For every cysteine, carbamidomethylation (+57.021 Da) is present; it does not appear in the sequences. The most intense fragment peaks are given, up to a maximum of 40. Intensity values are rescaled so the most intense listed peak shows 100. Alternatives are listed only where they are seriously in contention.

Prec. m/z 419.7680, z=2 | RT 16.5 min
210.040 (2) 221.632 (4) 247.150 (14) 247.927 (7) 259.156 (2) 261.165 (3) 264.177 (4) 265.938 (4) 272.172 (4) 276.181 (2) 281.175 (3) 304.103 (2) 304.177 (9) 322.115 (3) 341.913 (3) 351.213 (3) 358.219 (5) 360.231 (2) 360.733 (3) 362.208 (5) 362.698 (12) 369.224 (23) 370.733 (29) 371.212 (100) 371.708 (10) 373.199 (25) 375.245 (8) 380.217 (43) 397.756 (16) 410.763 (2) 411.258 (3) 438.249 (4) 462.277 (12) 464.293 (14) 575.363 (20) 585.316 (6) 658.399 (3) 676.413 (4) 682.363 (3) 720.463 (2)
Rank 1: TR[+6.0201]LSPPR[+6.0201] - 99%
Mods: a heavy SILAC label on R2 and a heavy SILAC label on R7; Formula: C23[13C]12H63N13O10; Theoretical neutral mass: 837.5223 Da; Precursor error: -1.1 ppm; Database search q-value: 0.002
Assigned peaks:
b2-NH3 247.150
y2-NH3 261.165
b2 264.177
b5-H2O++ 272.172
b5++ 281.175
y3-NH3 358.219
b3-NH3 360.231
y6-NH3++ 360.733
y3 375.245
p-H2O++ 410.763
p-NH3++ 411.258
y4 462.277
b4 464.293
y5 575.363
b6 658.399
y6-NH3 720.463

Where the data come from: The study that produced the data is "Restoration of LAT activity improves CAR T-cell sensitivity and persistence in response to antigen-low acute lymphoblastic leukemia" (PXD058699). Biological source: Homo sapiens. Experimental condition: strain: Jurkat (CD22BBz CAR clone) co-incubated with NALM6; material: cells; time: 15 min co-incubation; extract: phosphopeptides (TiO2 and Fe-NTA enrichment); fraction: high pH fraction 5. The peptides come from proteins digested with trypsin. MS2 spectra: HCD, acquired on Q Exactive HF-X.